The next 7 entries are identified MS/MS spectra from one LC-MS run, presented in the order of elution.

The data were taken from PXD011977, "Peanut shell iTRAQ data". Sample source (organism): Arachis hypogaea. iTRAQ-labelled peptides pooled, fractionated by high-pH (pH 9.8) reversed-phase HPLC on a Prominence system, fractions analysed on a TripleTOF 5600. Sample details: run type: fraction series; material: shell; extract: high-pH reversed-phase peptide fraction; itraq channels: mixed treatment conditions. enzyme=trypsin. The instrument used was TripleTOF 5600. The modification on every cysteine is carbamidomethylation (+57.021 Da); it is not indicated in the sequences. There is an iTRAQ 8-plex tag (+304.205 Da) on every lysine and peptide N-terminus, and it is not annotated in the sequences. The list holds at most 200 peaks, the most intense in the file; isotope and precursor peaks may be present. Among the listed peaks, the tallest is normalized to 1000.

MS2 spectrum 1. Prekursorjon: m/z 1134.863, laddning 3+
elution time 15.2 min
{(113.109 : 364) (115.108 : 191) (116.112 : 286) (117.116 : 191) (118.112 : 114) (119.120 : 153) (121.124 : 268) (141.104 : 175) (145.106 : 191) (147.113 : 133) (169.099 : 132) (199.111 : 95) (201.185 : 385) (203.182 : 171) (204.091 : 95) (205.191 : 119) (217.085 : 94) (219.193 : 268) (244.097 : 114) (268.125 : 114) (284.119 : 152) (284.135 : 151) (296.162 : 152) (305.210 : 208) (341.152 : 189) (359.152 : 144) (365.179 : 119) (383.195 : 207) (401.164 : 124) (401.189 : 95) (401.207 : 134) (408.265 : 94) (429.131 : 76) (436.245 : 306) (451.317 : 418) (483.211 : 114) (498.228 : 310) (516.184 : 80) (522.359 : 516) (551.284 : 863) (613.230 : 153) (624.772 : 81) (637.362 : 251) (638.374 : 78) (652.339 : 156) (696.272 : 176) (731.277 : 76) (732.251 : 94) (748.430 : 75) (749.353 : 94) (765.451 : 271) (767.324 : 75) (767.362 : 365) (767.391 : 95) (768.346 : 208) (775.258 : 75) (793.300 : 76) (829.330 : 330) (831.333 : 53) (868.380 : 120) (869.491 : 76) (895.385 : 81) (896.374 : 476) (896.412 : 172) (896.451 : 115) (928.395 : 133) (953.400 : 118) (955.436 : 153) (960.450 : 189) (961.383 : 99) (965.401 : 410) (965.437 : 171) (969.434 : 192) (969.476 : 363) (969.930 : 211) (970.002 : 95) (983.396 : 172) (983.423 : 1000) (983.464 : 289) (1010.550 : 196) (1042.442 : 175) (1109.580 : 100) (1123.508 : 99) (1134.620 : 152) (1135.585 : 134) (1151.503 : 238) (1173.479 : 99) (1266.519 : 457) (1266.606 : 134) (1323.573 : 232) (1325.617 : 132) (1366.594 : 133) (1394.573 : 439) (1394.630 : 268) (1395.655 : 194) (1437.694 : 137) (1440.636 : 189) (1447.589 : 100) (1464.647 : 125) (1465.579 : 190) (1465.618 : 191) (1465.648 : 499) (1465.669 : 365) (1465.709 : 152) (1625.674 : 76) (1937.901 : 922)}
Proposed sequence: MDTDESPADGAAPPTSNDTDVNMQDAK at M+1, probability 0.90
Calculated mass: 3400.5496 Da
Annotated peaks:
451.317: y1 +K
522.359: y2 +A
765.451: y4 +QD
1109.580: y7 +VNM
436.245: b1 +M
551.284: b2 +D
652.339: b3 +T
767.362: b4 +D
896.412: b5 +E
983.423: b6 +S
1151.503: b8 +PA
1323.573: b10 +DG
1394.630: b11 +A
1465.648: b12 +A
748.430: y4-NH3
960.450: y15-NH3++
1366.594: y24-H2O++
749.353: b4-H2O
965.437: b6-H2O
408.265: a1
955.436: a6
296.162: int(PPT)
383.195: int(PPTS)
113.109: tag reporter
115.108: tag reporter
116.112: tag reporter
117.116: tag reporter
118.112: tag reporter
119.120: tag reporter

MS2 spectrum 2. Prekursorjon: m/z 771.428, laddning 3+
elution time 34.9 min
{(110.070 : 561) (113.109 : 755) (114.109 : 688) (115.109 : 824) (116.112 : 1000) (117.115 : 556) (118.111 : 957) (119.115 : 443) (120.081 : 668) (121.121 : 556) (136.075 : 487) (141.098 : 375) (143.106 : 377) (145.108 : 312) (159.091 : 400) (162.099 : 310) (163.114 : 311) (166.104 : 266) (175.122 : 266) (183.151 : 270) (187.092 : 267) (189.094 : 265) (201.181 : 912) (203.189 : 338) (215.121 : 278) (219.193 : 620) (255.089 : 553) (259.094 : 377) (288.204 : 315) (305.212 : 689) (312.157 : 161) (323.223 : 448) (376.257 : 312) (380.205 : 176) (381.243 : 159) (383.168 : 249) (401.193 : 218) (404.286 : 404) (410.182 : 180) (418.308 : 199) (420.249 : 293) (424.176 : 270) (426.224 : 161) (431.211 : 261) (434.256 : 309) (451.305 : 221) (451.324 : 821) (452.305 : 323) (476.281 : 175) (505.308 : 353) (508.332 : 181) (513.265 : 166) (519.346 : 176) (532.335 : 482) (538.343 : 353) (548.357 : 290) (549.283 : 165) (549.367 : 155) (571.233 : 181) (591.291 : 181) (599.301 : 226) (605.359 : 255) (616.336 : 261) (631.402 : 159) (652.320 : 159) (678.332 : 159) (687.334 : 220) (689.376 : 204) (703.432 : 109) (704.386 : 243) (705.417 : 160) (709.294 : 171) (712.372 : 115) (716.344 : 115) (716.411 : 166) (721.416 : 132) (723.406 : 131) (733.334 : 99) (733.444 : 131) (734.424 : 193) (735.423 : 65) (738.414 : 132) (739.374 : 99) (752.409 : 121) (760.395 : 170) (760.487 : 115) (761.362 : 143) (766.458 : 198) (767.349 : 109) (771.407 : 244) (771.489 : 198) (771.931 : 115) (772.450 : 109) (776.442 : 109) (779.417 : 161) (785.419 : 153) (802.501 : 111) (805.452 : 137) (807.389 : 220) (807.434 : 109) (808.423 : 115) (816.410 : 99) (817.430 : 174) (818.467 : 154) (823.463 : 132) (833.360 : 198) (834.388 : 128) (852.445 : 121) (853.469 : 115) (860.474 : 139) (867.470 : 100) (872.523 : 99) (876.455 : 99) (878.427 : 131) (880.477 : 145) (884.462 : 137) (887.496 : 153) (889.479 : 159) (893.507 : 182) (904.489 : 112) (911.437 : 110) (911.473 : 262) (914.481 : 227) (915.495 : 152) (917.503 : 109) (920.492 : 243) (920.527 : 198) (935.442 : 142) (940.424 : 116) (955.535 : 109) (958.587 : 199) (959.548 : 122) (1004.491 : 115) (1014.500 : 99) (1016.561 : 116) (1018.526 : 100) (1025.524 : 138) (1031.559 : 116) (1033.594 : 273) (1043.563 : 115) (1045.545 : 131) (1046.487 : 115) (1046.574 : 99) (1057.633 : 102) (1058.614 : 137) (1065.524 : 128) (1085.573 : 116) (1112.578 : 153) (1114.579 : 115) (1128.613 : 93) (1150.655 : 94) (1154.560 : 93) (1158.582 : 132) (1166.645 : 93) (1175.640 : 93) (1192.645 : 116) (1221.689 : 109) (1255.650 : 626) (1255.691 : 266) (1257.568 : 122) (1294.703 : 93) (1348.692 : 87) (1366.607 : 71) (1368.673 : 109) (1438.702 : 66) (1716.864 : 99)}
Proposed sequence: VQVQQAVPILVGCPACLR, probability 0.90
Calculated mass: 2311.2811 Da
Annotated peaks:
175.122: y1 +R
288.204: y2 +L
616.336: y5 +PAC
833.360: y7 +GC
1045.545: y9 +LV
1255.650: y11 +PI
404.286: b1 +V
532.335: b2 +Q
631.402: b3 +V
1057.633: b7
431.211: y3-NH3
599.301: y5-NH3
305.212: cleaved tag
113.109: tag reporter
114.109: tag reporter
115.109: tag reporter
116.112: tag reporter
117.115: tag reporter
118.111: tag reporter
119.115: tag reporter
121.121: tag reporter

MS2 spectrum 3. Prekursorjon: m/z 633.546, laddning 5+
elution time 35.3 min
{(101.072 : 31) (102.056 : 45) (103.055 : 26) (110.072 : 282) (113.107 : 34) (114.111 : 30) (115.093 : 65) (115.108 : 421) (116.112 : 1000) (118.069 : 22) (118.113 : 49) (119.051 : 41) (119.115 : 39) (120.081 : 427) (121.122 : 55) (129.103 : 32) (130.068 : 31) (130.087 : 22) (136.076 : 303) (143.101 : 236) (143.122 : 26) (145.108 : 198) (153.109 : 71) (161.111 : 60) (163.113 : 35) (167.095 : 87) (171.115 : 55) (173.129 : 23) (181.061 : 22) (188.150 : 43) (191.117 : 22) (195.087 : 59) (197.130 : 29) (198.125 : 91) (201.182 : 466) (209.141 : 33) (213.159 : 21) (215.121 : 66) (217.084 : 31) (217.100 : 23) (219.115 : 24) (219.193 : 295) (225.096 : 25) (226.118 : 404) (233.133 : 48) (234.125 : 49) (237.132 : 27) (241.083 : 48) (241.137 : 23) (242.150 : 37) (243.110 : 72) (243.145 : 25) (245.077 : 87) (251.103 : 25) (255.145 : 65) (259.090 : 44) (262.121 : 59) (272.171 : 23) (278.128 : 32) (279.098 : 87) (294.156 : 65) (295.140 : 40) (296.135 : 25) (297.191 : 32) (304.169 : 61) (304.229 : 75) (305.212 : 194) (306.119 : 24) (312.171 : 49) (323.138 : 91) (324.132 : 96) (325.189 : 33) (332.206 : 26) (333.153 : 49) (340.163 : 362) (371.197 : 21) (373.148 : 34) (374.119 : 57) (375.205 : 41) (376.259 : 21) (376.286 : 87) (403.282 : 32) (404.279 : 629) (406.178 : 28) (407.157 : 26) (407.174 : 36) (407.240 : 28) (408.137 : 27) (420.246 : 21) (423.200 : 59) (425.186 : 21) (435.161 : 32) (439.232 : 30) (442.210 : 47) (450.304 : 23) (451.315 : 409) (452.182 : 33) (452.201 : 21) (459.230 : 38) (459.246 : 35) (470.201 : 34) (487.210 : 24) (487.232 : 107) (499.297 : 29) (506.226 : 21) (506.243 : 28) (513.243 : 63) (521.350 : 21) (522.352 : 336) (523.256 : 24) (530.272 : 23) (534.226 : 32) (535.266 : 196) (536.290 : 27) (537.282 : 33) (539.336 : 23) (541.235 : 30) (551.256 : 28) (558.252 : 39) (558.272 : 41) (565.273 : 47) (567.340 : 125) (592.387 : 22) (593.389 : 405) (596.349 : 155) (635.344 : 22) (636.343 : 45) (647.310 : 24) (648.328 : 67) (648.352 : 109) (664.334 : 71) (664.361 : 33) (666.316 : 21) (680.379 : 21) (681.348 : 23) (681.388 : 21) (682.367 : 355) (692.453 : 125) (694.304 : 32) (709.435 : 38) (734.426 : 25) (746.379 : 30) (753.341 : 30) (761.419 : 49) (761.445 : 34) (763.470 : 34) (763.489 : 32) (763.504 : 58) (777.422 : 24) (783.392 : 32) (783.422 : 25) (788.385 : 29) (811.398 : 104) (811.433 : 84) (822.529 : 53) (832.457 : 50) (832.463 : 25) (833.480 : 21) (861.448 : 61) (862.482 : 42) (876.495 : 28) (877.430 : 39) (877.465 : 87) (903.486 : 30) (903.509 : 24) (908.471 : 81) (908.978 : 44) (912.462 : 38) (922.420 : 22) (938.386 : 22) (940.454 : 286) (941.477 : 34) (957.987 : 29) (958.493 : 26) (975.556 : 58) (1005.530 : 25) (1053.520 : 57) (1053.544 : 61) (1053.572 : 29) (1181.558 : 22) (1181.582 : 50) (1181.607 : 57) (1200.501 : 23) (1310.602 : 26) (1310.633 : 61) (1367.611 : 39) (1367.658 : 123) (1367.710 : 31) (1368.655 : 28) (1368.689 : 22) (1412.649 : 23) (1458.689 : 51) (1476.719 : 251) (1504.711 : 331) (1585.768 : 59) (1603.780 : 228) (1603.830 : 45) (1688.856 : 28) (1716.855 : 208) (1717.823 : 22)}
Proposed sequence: VYDEELQEGHVLVVPQNFAVAAK, probability 0.99
Calculated mass: 3162.7175 Da
Annotated peaks:
451.315: y1 +K
522.352: y2 +A
593.389: y3 +A
692.453: y4 +V
763.489: y5 +A
404.279: b1 +V
567.340: b2 +Y
682.367: b3 +D
940.454: b5 +EE
1053.544: b6 +L
1181.582: b7 +Q
1310.633: b8 +E
1367.658: b9 +G
1504.711: b10 +H
1603.780: b11 +V
1716.855: b12 +L
908.471: b13++ +V
664.361: b3-H2O
1585.768: b11-H2O
376.286: a1
912.462: a5
1476.719: a10
195.087: int(GH)
209.141: int(HV-CO)
213.159: int(VL)
226.118: int(PQ)
237.132: int(HV)
241.083: int(EE-H2O)
242.150: int(LQ)
245.077: int(DE)
251.103: int(YD-CO)
259.090: int(EE)
279.098: int(YD)
294.156: int(GHV)
333.153: int(NFA)
374.119: int(DEE)
407.240: int(GHVL)
408.137: int(YDE)
452.182: int(QEGH)
101.072: imm Q
102.056: imm E
110.072: imm H
136.076: imm Y
305.212: cleaved tag
113.107: tag reporter
114.111: tag reporter
115.108: tag reporter
116.112: tag reporter
118.113: tag reporter
119.115: tag reporter
121.122: tag reporter
908.978: b13++ isotope
1368.655: b9 isotope

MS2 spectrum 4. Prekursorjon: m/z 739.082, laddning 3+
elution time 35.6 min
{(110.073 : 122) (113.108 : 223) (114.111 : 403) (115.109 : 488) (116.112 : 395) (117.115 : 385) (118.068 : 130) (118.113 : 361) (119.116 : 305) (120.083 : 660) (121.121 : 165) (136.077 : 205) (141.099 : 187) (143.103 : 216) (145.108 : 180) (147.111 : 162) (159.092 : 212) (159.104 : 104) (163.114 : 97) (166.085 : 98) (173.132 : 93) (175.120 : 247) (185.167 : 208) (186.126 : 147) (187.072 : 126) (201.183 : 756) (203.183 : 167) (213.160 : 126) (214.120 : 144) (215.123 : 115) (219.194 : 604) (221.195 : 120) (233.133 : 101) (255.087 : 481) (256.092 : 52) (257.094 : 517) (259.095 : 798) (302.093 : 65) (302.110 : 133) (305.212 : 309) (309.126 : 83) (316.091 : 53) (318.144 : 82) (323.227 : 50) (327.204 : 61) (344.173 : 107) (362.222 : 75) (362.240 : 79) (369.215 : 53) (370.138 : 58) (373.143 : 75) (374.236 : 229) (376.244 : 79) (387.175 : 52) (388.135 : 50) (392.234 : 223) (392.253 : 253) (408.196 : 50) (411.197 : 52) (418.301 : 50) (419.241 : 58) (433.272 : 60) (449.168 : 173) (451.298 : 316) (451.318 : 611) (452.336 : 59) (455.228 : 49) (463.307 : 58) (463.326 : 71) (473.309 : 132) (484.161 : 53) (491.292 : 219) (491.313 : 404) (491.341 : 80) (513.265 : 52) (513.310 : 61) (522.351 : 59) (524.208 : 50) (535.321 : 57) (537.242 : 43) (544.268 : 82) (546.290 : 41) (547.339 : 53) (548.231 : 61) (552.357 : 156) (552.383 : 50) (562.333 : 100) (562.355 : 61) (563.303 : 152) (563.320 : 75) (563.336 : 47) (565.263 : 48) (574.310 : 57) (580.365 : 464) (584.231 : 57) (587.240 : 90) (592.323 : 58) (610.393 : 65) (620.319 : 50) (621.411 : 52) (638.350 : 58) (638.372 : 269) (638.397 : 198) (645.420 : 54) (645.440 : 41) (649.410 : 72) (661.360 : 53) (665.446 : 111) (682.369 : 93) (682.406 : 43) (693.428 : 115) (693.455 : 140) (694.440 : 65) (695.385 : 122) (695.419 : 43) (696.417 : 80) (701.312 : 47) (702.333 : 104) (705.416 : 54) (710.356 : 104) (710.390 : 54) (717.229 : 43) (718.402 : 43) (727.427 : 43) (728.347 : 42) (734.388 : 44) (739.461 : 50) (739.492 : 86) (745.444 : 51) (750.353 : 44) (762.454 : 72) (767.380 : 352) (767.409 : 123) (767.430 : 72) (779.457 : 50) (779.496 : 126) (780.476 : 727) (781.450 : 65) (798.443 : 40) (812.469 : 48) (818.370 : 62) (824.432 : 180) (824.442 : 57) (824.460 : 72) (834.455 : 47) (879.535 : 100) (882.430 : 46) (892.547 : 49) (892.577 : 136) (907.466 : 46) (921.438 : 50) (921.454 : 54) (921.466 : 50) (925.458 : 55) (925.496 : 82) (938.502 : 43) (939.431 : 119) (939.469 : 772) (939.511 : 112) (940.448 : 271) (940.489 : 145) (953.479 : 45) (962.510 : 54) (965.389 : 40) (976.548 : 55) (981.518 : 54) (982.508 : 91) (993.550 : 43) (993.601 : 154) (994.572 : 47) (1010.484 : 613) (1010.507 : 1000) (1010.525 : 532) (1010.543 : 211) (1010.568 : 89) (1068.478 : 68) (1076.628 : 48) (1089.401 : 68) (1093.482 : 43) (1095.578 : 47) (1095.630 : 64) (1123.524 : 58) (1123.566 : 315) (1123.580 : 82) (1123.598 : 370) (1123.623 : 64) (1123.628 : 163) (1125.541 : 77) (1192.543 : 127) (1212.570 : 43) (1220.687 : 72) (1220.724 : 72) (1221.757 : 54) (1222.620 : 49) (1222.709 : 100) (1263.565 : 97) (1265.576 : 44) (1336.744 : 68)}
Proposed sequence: SVFGEDALVNVSIEK, probability 0.99
Calculated mass: 2214.2357 Da
Annotated peaks:
451.318: y1 +K
580.365: y2 +E
693.455: y3 +I
780.476: y4 +S
879.535: y5 +V
993.601: y6 +N
696.417: y10++
491.313: b2 +SV
638.372: b3 +F
824.432: b5 +GE
939.469: b6 +D
1010.507: b7 +A
1123.598: b8 +L
562.355: y2-H2O
762.454: y4-H2O
976.548: y6-NH3
473.309: b2-H2O
921.466: b6-H2O
463.326: a2
610.393: a3
982.508: a7
327.204: int(LVN)
449.168: int(FGED)
305.212: cleaved tag
113.108: tag reporter
114.111: tag reporter
115.109: tag reporter
116.112: tag reporter
117.115: tag reporter
118.113: tag reporter
119.116: tag reporter
121.121: tag reporter

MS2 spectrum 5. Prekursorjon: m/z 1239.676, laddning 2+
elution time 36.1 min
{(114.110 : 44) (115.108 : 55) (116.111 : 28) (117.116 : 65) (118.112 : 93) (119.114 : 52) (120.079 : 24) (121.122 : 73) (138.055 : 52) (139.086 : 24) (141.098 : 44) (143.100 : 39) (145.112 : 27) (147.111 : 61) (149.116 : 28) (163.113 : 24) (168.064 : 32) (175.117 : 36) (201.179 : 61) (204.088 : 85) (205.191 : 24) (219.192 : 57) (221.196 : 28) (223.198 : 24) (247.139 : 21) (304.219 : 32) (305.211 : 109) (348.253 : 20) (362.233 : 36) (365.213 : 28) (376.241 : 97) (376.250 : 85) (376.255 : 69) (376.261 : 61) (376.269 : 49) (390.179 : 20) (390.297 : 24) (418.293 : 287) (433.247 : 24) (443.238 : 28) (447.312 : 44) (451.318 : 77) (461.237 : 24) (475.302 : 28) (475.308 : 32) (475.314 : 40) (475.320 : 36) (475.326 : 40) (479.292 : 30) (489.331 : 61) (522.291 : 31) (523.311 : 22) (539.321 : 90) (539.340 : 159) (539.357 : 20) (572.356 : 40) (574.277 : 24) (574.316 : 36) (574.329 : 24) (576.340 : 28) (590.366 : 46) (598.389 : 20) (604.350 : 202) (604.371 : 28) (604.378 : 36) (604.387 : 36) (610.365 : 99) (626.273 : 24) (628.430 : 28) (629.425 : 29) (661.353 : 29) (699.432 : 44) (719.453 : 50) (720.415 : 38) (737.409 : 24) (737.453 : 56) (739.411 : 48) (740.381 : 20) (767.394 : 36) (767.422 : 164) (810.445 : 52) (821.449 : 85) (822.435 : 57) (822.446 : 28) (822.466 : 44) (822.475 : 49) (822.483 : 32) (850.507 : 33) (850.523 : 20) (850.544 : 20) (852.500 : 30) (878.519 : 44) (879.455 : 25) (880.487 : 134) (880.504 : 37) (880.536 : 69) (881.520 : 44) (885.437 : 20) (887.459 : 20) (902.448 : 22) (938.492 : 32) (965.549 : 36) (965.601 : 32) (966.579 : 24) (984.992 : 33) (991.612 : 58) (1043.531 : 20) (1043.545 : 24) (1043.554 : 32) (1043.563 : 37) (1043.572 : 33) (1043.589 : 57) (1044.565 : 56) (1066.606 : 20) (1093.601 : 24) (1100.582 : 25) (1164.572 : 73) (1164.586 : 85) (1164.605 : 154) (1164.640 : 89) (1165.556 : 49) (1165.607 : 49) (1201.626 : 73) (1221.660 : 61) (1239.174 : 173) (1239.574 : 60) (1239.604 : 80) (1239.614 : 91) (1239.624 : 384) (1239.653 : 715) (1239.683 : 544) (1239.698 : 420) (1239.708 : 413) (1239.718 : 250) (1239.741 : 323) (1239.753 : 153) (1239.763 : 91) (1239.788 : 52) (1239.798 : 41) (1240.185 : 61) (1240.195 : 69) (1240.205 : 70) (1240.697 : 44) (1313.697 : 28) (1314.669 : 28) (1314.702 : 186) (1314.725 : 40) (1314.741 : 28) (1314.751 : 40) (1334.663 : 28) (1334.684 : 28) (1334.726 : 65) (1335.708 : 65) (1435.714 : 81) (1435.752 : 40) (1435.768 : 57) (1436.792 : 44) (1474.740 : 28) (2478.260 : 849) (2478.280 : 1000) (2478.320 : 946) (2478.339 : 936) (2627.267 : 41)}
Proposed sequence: AVEYLYTGIPEQAEAPPVAR, probability 0.90
Calculated mass: 2477.3109 Da
Annotated peaks:
175.117: y1 +R
539.321: y5
610.365: y6 +A
739.411: y7 +E
810.445: y8 +A
938.492: y9 +Q
1164.605: y11 +PE
1334.726: y13 +GI
1435.752: y14 +T
376.250: b1 +A
475.320: b2 +V
604.371: b3 +E
767.422: b4 +Y
880.504: b5 +L
1043.572: b6 +Y
1201.626: b8 +TG
1314.725: b9 +I
1043.531: y19-NH3++
348.253: a1
1239.653: prec++
2478.320: prec
305.211: cleaved tag
114.110: tag reporter
115.108: tag reporter
116.111: tag reporter
117.116: tag reporter
118.112: tag reporter
119.114: tag reporter
121.122: tag reporter
1165.607: y11 isotope

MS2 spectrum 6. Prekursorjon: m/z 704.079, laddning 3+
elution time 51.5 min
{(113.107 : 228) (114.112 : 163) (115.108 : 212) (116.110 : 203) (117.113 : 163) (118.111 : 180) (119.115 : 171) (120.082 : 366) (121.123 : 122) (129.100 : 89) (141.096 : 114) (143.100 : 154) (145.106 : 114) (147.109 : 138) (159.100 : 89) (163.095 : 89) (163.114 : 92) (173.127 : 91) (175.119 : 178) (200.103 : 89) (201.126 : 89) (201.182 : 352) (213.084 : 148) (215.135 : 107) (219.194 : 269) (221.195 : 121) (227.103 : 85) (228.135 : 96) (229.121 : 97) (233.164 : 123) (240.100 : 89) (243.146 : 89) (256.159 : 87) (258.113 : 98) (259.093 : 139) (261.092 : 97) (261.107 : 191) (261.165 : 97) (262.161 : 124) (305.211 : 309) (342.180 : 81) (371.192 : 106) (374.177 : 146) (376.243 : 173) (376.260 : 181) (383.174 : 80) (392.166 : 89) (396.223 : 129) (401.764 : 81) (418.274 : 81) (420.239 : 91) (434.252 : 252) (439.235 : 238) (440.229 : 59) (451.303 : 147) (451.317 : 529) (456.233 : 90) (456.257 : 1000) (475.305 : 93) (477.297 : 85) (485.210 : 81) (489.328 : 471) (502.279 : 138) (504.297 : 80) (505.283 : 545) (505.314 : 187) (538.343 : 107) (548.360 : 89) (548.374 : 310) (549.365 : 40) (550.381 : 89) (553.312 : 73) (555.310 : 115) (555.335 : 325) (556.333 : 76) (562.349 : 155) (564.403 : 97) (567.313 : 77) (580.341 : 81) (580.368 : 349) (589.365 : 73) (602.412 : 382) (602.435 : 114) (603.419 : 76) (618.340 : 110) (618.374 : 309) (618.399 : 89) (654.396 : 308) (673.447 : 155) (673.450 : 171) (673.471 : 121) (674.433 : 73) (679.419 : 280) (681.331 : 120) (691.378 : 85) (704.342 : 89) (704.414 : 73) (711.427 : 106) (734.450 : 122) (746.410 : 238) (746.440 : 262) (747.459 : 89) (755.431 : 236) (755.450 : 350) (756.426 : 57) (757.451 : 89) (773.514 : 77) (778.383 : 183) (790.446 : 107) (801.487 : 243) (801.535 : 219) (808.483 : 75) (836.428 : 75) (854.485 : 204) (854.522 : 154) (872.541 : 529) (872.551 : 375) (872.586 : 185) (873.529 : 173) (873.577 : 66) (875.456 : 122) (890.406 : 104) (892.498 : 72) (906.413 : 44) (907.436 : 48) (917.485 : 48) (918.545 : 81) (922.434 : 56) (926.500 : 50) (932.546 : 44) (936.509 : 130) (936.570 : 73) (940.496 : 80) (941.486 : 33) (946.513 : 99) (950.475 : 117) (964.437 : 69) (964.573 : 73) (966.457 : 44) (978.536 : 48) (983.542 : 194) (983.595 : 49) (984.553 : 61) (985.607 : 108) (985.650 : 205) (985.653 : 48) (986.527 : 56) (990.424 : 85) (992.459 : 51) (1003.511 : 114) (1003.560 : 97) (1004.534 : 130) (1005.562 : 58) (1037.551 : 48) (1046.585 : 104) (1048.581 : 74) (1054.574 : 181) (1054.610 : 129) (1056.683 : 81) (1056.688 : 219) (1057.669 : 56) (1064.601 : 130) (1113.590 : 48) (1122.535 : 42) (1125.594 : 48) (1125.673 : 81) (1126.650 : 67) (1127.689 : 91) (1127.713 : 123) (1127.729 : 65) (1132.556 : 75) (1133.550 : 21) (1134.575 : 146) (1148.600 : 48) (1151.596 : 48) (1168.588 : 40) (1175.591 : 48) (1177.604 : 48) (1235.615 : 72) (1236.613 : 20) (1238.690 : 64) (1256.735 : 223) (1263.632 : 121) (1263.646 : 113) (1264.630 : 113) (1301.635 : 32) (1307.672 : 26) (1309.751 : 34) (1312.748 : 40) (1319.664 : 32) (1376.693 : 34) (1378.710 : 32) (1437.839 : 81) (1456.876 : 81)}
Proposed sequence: ALIAQALAAEVTVVPPSR, probability 0.99
Calculated mass: 2109.2464 Da
Annotated peaks:
175.119: y1 +R
456.257: y4 +PPS
555.335: y5 +V
654.396: y6 +V
755.450: y7 +T
854.522: y8 +V
983.542: y9 +E
1054.574: y10 +A
1238.690: y12 +LA
1309.751: y13 +A
376.243: b1 +A
489.328: b2 +L
602.412: b3 +I
673.450: b4 +A
872.551: b6 +QA
985.650: b7 +L
1056.688: b8 +A
1127.713: b9 +A
1256.735: b10 +E
1456.876: b12 +VT
342.180: y3-NH3
439.235: y4-NH3
1037.551: y10-NH3
746.410: y15-NH3++
371.192: int(AAEV)
305.211: cleaved tag
113.107: tag reporter
114.112: tag reporter
115.108: tag reporter
116.110: tag reporter
117.113: tag reporter
118.111: tag reporter
119.115: tag reporter
121.123: tag reporter
556.333: y5 isotope
603.419: b3 isotope
984.553: y9 isotope

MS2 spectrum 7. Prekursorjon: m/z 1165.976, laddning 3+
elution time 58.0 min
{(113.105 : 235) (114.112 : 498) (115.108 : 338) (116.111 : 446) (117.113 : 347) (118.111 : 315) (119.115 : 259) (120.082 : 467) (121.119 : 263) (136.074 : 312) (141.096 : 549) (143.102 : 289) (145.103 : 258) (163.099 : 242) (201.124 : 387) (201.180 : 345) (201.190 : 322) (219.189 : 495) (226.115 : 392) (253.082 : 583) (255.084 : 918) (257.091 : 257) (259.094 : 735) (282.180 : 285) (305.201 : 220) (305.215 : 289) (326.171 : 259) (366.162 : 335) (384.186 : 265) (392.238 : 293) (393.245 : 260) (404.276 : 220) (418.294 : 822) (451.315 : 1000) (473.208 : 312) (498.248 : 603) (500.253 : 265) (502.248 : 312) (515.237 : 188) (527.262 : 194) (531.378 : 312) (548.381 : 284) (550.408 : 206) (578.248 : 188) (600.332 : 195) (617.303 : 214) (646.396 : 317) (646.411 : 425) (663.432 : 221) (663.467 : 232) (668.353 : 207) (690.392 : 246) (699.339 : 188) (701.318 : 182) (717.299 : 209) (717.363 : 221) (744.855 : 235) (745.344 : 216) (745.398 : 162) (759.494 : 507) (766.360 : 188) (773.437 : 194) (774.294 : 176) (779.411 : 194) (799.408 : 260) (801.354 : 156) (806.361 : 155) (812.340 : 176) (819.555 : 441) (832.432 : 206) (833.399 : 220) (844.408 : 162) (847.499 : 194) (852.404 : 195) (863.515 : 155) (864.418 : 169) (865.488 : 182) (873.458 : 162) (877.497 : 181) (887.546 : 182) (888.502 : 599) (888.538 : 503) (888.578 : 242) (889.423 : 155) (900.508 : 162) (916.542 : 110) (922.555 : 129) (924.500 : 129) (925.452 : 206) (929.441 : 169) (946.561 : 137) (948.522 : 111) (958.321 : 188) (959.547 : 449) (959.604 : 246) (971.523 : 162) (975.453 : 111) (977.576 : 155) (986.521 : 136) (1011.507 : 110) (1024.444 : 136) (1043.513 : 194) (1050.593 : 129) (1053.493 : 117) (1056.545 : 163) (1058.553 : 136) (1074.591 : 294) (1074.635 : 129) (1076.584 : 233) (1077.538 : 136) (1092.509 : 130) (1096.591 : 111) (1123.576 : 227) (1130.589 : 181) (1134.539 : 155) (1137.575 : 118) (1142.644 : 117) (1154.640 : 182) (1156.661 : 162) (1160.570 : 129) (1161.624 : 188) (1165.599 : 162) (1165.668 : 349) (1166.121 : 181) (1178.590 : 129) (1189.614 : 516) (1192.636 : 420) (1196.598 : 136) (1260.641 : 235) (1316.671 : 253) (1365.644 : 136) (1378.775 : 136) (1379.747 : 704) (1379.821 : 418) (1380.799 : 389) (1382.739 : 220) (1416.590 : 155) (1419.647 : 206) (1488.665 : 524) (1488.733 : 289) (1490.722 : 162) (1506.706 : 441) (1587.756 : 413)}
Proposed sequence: LIDLEADDDDSVVVTLVPQYGDGVIVK, probability 0.90
Calculated mass: 3494.8857 Da
Annotated peaks:
451.315: y1 +K
663.467: y3 +IV
819.555: y5 +GV
690.392: y10++
418.294: b1 +L
531.378: b2 +I
646.411: b3 +D
759.494: b4 +L
888.538: b5 +E
1074.591: b7 +AD
1189.614: b8 +D
1506.706: b11 +DDS
1260.641: y21-NH3++
1587.756: b12-H2O
1161.624: a8
136.074: imm Y
113.105: tag reporter
114.112: tag reporter
115.108: tag reporter
116.111: tag reporter
117.113: tag reporter
118.111: tag reporter
119.115: tag reporter
121.119: tag reporter